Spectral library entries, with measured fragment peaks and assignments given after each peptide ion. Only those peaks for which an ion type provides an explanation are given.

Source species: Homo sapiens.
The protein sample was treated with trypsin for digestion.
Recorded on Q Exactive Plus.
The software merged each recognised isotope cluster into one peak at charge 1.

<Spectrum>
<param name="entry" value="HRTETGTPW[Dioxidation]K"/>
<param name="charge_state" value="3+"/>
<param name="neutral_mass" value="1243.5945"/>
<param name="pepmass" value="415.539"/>
<mz_values>110.07 129.10 130.09 147.11 231.62 262.63 313.16 348.16 365.18 409.54 462.24 602.30 682.32 765.36 783.37 1107.54</mz_values>
<intensity_values>17.0 76.6 24.7 36.4 12.8 23.9 14.8 9.7 9.2 75.6 100.0 8.0 35.0 7.9 80.0 14.3</intensity_values>
<ion>"imm(H)" "y1-18" "y1-17" "y1" "y3^2" "b4^2" "b5^2" "y2-17" "y2" "p-18^3" "y3" "y5-18" "b6" "b7-18" "b7" "y9"</ion>
</Spectrum>
Match confidence: 0.90